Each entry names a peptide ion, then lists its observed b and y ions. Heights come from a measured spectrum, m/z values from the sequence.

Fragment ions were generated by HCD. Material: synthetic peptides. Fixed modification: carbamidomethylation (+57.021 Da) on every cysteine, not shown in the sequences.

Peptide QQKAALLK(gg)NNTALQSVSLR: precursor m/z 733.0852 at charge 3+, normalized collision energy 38
"175.119","46" y1
"257.124","10" b2
"288.203","7" y2
"375.235","31" y3
"456.257","5" b4
"474.303","17" y4
"527.294","4" b5
"561.336","64" y5
"640.378","6" b6
"689.394","83" y6
"753.462","11" b7
"802.478","100" y7
"873.515","97" y8
"974.563","64" y9
"1088.606","41" y10
"1202.649","46" y11
"1444.787","6" y12

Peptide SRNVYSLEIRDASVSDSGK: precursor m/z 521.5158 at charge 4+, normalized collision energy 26
"147.113","2" y1
"204.134","2" y2
"247.116","4" y5(2+)
"291.166","10" y3
"310.661","3" b5(2+)
"354.177","5" b6(2+)
"358.183","6" b3
"406.193","5" y4
"457.252","43" b4
"459.572","4" y13(3+)
"488.583","2" y14(3+)
"493.225","28" y5
"511.249","4" y10(2+)
"567.791","30" y11(2+)
"592.294","8" y6
"620.315","13" b5
"632.312","67" y12(2+)
"667.347","3" b11(2+)
"679.326","3" y7
"688.854","40" y13(2+)
"702.865","5" b12(2+)
"707.347","16" b6
"732.370","100" y14(2+)
"746.381","27" b13(2+)
"795.915","6" b14(2+)
"813.902","9" y15(2+)
"820.431","4" b7
"865.390","2" y9

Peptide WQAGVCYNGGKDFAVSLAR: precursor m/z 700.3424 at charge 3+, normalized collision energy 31
"175.119","25" y1
"315.145","18" b2
"386.182","7" b3
"446.272","14" y4
"545.341","10" y5
"616.378","12" y6
"617.831","7" y12(2+)
"699.362","18" y13(2+)
"763.446","16" y7
"779.378","34" y14(2+)
"828.912","6" y15(2+)
"857.422","38" y16(2+)
"878.473","25" y8
"892.941","100" y17(2+)
"956.970","14" y18(2+)
"1006.568","4" y9
"1063.589","4" y10
"1120.611","16" y11
"1234.654","16" y12
"1397.717","9" y13
"1557.748","7" y14

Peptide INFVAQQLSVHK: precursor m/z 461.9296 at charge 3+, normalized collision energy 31
"147.113","100" y1
"228.134","64" b2
"284.172","44" y2
"375.203","23" b3
"383.240","10" y3
"420.240","9" y7(2+)
"455.759","45" y8(2+)
"470.272","50" y4
"474.271","11" b4
"505.293","19" y9(2+)
"545.308","8" b5
"578.827","25" y10(2+)
"583.356","42" y5
"635.849","12" y11(2+)
"711.415","43" y6
"839.473","18" y7
"910.510","71" y8
"1009.579","20" y9

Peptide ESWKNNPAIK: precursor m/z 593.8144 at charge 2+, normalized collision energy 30
"147.113","74" y1
"217.082","7" b2
"260.197","34" y2
"331.234","10" y3
"392.737","7" y7(2+)
"428.287","100" y4
"485.777","78" y8(2+)
"529.293","17" y9(2+)
"542.330","99" y5
"645.299","3" b5
"759.342","4" b6
"784.468","69" y7
"927.432","5" b8
"970.547","22" y8
"1040.516","6" b9
"1057.579","7" y9

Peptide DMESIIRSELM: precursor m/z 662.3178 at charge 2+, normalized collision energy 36
"150.058","100" y1
"247.075","76" b2
"263.142","44" y2
"376.117","32" b3
"423.213","4" b7(2+)
"463.149","15" b4
"531.250","2" b9(2+)
"576.233","4" b5
"635.318","52" y5
"748.402","92" y6
"845.419","13" b7
"861.486","38" y7
"932.451","5" b8
"948.518","85" y8
"1061.493","52" b9
"1077.561","53" y9
"1174.577","15" b10

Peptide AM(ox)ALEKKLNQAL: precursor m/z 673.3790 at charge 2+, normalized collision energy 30
"132.102","11" y1
"203.139","16" y2
"219.080","86" b2
"290.117","100" b3
"331.198","11" y3
"403.201","16" b4
"445.241","8" y4
"532.244","8" b5
"558.325","9" y5
"564.343","46" y10(2+)
"572.313","17" b10(2+)
"607.832","31" b11(2+)
"637.860","23" y11(2+)
"686.420","18" y6
"788.433","10" b7
"814.515","33" y7
"901.518","17" b8
"943.557","43" y8
"1015.560","11" b9
"1056.641","24" y9
"1127.678","48" y10

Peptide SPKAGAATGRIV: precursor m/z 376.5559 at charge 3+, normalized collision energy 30
"118.086","8" y1
"157.097","8" b3(2+)
"185.092","5" b2
"256.645","11" b6(2+)
"273.174","11" y5(2+)
"292.164","4" b7(2+)
"313.187","13" b3
"384.224","7" b4
"441.246","8" b5
"444.293","76" y4
"449.249","4" b10(2+)
"512.283","7" b6
"545.341","100" y5
"616.378","41" y6
"687.415","8" y7
"744.436","23" y8
"815.473","34" y9

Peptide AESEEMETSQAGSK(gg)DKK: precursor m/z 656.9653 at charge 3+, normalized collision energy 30
"147.113","2" y1
"201.087","35" b2
"275.208","8" y2
"288.119","5" b3
"388.717","1" y6(2+)
"390.235","2" y3
"417.162","1" b4
"424.235","1" y7(2+)
"488.265","1" y8(2+)
"531.781","3" y9(2+)
"546.204","1" b5
"582.304","9" y10(2+)
"632.373","1" y4
"646.826","16" y11(2+)
"712.346","28" y12(2+)
"719.405","2" y5
"776.426","11" y6
"776.867","30" y13(2+)
"841.388","17" y14(2+)
"847.463","10" y7
"884.905","100" y15(2+)
"949.426","5" y16(2+)
"975.522","2" y8
"1062.554","6" y9
"1163.601","6" y10
"1292.644","3" y11
"1423.685","1" y12

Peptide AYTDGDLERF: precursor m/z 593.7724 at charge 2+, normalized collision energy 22
"166.086","17" y1
"235.108","38" b2
"322.187","4" y2
"336.155","13" b3
"451.230","6" y3
"476.722","26" y8(2+)
"511.233","9" b9(2+)
"558.254","13" y9(2+)
"564.314","9" y4
"679.341","4" y5
"736.362","28" y6
"851.389","36" y7
"952.437","100" y8
"1021.458","4" b9